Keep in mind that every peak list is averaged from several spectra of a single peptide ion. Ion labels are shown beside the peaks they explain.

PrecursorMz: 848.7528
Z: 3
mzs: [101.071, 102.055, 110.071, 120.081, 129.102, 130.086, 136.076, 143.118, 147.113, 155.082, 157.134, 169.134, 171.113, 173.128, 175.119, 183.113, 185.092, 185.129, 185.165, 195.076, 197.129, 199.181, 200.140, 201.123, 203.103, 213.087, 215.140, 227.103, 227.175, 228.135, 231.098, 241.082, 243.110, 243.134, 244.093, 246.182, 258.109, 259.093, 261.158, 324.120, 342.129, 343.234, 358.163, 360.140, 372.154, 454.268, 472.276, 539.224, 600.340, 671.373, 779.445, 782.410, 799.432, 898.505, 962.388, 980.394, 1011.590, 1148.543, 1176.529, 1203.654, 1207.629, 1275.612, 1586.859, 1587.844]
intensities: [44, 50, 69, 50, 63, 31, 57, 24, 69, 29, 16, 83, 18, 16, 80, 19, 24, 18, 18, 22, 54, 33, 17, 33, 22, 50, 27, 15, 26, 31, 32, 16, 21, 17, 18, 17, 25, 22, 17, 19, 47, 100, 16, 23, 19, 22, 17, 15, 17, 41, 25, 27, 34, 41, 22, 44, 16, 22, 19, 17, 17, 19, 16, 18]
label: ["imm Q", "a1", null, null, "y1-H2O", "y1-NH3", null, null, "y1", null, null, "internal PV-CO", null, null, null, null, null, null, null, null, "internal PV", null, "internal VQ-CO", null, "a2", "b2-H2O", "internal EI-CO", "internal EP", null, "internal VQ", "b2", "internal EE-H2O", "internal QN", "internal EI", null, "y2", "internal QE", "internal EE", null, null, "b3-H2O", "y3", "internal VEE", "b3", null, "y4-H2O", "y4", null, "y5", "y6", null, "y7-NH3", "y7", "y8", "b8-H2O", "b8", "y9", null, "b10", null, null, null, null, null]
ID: ETEVQNEQPVVEEIVQAQEPVK and a sodium ion in place of a proton (+21.982 Da), position not fixed by the fragments [very high]
Protein: Signal recognition particle receptor FtsY (ftsY, P10121) | Location: 25-46

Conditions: The sample under study is from Escherichia coli. The data were collected using HCD fragmentation.